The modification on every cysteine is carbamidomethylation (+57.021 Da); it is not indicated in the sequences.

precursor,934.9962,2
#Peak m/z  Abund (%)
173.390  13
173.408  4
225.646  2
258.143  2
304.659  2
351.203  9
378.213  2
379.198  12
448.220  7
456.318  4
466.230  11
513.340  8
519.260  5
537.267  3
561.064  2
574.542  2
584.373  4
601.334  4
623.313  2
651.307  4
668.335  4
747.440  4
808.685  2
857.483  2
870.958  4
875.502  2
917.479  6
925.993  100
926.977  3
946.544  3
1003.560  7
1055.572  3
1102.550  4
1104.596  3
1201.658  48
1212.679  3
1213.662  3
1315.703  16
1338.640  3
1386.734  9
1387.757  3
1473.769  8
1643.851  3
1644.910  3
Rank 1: QPGLSANPTGAQYAGPIVK [high]
Mods: none; Formula: C83H133N23O26; Theoretical neutral mass: 1867.9792 Da; Precursor error: -0.7 ppm; Bond coverage: 14 of 18; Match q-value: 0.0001; Order not fixed by the main ion series: G3-L4, P16-K19
What each peak is: 258.143 = GLS internal, 378.213 = b(4)-H2O+, 379.198 = b(4)-NH3+, 456.318 = y(4)+, 466.230 = b(5)-NH3+, 513.340 = y(5)+, 537.267 = b(6)-NH3+, 584.373 = y(6)+, 601.334 = y(12)++, 651.307 = b(7)-NH3+, 668.335 = b(7)+, 747.440 = y(7)+, 870.958 = y(18)++, 875.502 = y(8)+, 925.993 = prec-H2O++, 946.544 = y(9)+, 1003.560 = y(10)+, 1104.596 = y(11)+, 1201.658 = y(12)+, 1315.703 = y(13)+, 1338.640 = b(14)-H2O+, 1386.734 = y(14)+, 1473.769 = y(15)+, 1643.851 = y(17)+

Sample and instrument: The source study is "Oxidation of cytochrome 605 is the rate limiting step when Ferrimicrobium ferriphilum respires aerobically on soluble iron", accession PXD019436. The material is from Ferrimicrobium acidiphilum DSM 19497. The study asks which respiratory proteins let the acidophilic actinobacterium Ferrimicrobium acidiphilum oxidise extracellular ferrous iron, combining in situ absorbance kinetics on intact cells with genomic and proteomic analysis. For the proteome, a single cell pellet was digested and fractionated offline into 12 fractions, each analysed by LC-MS/MS. The sample: run type: fraction series; strain: DSM 19497; material: cells; fraction: basic reverse phase fraction 09. Proteolysis: trypsin. For these measurements the instrument was Orbitrap Fusion and fragmentation was done by HCD.